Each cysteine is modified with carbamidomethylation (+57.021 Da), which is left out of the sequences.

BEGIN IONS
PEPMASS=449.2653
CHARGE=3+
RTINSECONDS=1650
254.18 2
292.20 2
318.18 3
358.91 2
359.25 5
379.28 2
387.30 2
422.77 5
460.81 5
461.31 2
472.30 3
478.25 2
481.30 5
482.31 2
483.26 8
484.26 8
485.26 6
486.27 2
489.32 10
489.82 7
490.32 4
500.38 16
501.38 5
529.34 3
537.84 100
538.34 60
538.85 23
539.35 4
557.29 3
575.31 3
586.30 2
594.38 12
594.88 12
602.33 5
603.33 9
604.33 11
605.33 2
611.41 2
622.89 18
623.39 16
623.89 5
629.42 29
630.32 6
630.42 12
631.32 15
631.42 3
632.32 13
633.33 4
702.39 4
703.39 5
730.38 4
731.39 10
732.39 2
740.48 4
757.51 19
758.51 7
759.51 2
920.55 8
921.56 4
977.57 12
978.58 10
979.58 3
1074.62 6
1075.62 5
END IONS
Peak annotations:
387.30	y3 +RVL
500.38	y4 +I
629.42	y5 +E
757.51	y6 +K
379.28	y6^2+
920.55	y7 +Y
460.81	y7^2+
977.57	y8 +G
489.32	y8^2+
1074.62	y9 +P
537.84	y9^2+
594.38	y10^2+ +L
622.89	y11^2+ +G
740.48	y6-NH3
501.38	y4 isotope
630.32	y5 isotope
758.51	y6 isotope
921.56	y7 isotope
978.58	y8 isotope
ID: TGLPGYKEIRVL (prob. 0.99)
Mods: none | Precursor mass error: -1.8 ppm | Share of listed intensity explained: 47% | Cleavages seen: 9 of 11 | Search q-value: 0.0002 | Source protein: Interphotoreceptor matrix proteoglycan 2 (IMPG2, Q9BZV3) | Protein positions: 282-293 | Taxon: Homo sapiens | Neutral mass: 1344.774 Da | Order taken from the database: R10-L12

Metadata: Sample source (organism): Homo sapiens. Sample conditions: material: neural retina; clinical group: healthy (no visual impairment). Peptides were produced with chymotrypsin as the protease. Source instrument: timsTOF Pro 2. Fragment tolerance: 0.5 m/z.